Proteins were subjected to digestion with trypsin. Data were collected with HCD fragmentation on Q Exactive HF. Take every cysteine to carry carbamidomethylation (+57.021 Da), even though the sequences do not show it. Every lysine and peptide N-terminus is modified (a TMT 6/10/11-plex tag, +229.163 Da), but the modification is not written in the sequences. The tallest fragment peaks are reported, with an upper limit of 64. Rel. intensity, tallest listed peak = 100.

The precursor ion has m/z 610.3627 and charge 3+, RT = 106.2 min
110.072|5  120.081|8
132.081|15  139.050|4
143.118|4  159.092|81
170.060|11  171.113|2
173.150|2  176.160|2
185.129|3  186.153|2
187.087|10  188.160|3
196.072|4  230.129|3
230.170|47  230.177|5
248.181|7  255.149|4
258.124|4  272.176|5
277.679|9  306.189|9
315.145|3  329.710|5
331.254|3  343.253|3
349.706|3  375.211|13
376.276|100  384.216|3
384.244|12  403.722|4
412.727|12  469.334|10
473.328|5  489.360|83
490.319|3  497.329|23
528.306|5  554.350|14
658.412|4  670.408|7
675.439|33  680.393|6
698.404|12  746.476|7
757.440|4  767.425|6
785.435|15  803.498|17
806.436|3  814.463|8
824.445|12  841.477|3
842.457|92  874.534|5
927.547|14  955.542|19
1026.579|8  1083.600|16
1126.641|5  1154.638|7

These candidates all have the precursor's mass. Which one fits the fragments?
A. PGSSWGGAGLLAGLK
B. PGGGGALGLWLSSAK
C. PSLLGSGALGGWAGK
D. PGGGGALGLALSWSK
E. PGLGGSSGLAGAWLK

E, PGLGGSSGLAGAWLK.

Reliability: almost certain, 99%
Identified fragments: 143.118 int. GL-CO, 159.092 Imm-W, 171.113 int. GL, 185.129 int. LA, 230.129 int. AW-CO, 230.170 tag ion, 258.124 int. AW, 315.145 int. GAW, 329.710 y3-NH3++, 376.276 y1+, 384.244 b2+, 469.334 a3+, 489.360 y2+, 497.329 b3+, 554.350 b4+, 658.412 y3-NH3+, 670.408 a6+, 675.439 y3+, 680.393 b6-H2O+, 698.404 b6+, 746.476 y4+, 757.440 a7+, 767.425 b7-H2O+, 785.435 b7+, 803.498 y5+, 814.463 a8+, 824.445 b8-H2O+, 842.457 b8+, 874.534 y6+, 927.547 a9+, 955.542 b9+, 1026.579 b10+, 1083.600 b11+, 1126.641 a12+, 1154.638 b12+